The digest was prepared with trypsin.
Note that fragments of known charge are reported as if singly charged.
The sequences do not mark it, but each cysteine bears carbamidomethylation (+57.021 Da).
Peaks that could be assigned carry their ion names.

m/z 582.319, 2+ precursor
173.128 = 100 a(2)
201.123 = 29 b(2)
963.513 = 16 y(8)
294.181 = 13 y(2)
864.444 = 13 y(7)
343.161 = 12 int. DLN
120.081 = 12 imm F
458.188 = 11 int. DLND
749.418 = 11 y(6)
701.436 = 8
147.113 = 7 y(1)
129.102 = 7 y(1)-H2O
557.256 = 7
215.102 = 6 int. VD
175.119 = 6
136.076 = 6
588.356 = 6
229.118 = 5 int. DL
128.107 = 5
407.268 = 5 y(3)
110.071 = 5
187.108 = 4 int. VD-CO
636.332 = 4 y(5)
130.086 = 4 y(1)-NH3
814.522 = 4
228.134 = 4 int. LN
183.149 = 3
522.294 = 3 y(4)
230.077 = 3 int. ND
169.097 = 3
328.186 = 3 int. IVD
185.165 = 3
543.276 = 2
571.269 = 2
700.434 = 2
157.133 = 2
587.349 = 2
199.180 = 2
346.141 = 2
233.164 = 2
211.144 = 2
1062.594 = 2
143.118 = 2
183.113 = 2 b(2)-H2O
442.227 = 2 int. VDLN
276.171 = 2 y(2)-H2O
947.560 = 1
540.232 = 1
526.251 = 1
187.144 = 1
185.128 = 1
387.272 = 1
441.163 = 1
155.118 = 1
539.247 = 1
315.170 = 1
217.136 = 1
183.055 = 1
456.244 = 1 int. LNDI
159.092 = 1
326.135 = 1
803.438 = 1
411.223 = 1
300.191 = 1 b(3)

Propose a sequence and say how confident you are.
SIVDLNDIFK
Match probability: 0.99

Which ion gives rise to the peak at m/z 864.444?
Ion y(7) is the peak at m/z 864.444: the last 7 residues (DLNDIFK), charge 1+.